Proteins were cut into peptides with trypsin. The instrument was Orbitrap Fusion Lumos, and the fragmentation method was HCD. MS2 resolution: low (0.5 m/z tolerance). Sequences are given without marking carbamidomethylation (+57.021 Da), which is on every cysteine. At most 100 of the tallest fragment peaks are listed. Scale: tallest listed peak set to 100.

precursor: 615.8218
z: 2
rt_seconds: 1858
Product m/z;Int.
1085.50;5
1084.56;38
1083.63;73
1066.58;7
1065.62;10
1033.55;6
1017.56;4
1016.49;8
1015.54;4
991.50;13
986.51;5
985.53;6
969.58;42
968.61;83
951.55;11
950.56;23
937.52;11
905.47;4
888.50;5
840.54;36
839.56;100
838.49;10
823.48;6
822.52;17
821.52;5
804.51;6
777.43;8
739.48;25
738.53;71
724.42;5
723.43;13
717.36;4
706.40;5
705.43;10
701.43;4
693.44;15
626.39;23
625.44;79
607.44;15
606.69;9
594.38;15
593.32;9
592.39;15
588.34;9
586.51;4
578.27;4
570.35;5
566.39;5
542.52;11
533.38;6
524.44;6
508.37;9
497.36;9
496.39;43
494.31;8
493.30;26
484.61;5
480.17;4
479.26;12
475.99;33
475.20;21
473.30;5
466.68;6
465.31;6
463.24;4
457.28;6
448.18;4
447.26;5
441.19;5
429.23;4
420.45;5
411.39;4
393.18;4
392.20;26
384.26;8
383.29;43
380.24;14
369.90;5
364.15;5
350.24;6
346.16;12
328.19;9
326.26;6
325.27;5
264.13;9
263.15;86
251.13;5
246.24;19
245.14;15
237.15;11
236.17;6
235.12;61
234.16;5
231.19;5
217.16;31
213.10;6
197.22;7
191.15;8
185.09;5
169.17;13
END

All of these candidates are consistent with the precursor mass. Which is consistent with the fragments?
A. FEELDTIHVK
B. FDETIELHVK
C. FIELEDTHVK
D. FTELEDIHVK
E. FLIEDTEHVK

(B)

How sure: 99%
Peak identities:
m/z 235.12: a2
m/z 245.14: b2-H2O
m/z 246.24: y2
m/z 263.15: b2
m/z 364.15: a3
m/z 383.29: y3
m/z 384.26: y3 iso1
m/z 392.20: b3
m/z 393.18: b3 iso1
m/z 465.31: a4
m/z 475.20: b4-H2O
m/z 479.26: y4-NH3
m/z 480.17: y4-NH3 iso1
m/z 493.30: b4
m/z 494.31: b4 iso1
m/z 496.39: y4
m/z 497.36: y4 iso1
m/z 542.52: y9++
m/z 588.34: b5-H2O
m/z 606.69: precursor-H2O++
m/z 625.44: y5
m/z 626.39: y5 iso1
m/z 717.36: b6-H2O
m/z 738.53: y6
m/z 739.48: y6 iso1
m/z 821.52: y7-H2O
m/z 822.52: y7-NH3
m/z 823.48: y7-NH3 iso1
m/z 839.56: y7
m/z 840.54: y7 iso1
m/z 950.56: y8-H2O
m/z 968.61: y8
m/z 969.58: y8 iso1
m/z 985.53: b8
m/z 1065.62: y9-H2O
m/z 1083.63: y9